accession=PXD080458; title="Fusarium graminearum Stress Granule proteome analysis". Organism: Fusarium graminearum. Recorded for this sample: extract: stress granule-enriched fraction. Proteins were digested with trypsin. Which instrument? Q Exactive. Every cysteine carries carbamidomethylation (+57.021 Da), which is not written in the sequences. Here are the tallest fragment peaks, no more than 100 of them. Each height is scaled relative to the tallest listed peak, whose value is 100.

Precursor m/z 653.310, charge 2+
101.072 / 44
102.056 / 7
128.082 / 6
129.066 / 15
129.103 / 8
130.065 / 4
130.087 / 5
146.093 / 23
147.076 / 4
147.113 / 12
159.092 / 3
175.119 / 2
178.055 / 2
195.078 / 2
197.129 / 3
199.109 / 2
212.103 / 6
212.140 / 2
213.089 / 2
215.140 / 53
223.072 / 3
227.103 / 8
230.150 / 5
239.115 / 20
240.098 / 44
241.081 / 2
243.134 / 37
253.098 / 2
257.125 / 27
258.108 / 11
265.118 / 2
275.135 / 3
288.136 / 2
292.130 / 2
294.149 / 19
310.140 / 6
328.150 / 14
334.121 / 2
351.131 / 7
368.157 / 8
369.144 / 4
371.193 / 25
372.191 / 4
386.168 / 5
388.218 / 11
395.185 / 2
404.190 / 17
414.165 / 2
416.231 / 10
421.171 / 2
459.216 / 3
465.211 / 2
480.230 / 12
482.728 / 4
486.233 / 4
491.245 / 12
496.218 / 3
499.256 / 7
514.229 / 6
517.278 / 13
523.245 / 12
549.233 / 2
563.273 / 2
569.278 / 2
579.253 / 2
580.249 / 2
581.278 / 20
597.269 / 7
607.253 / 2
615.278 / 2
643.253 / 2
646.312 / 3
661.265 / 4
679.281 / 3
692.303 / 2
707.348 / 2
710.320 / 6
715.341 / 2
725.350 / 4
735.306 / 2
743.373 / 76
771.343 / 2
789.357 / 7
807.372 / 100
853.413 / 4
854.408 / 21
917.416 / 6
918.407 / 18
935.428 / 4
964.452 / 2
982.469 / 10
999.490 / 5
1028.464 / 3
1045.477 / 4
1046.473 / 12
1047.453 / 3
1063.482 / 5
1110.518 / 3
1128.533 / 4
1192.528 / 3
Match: IEQQPETWM(+15.99)K
Posterior probability: 0.99
Modified residues: oxidation on M9 | Elemental formula: C57H88N14O19S | Calculated monoisotopic mass: 1304.6071 Da | Backbone bonds with an ion: 9 of 9 | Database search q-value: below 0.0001 | Taxon: Gibberella zeae | Measured neutral mass: 1304.605 Da
Fragment assignments: 101.072 (immonium Q) | 102.056 (immonium E) | 129.103 (y1-H2O) | 130.087 (y1-NH3) | 147.113 (y1) | 159.092 (immonium W) | 199.109 (PE-CO internal) | 215.140 (a2) | 227.103 (PE internal) | 230.150 (y2-CH4SO) | 240.098 (EQ-H2O internal) | 243.134 (b2) | 257.125 (QQ internal) | 258.108 (EQ internal) | 288.136 (TW internal) | 294.149 (y2) | 310.140 (PET-H2O internal) | 328.150 (PET internal) | 334.121 (WM(+15.99) internal) | 368.157 (EQQ-H2O internal) | 371.193 (b3) | 372.191 (y6-CH4SO++) | 386.168 (EQQ internal) | 395.185 (y6-H2O++) | 404.190 (y6++) | 416.231 (y3-CH4SO) | 459.216 (y7-H2O++) | 480.230 (y3) | 499.256 (b4) | 514.229 (PETW internal) | 517.278 (y4-CH4SO) | 523.245 (y8-H2O++) | 563.273 (y4-H2O) | 581.278 (y4) | 661.265 (PETWM(+15.99) internal) | 692.303 (y5-H2O) | 710.320 (y5) | 725.350 (b6) | 743.373 (y6-CH4SO) | 789.357 (y6-H2O) | 807.372 (y6) | 917.416 (y7-H2O) | 918.407 (y7-NH3) | 935.428 (y7) | 999.490 (y8-CH4SO) | 1045.477 (y8-H2O) | 1046.473 (y8-NH3) | 1063.482 (y8) | 1128.533 (y9-CH4SO) | 1192.528 (y9)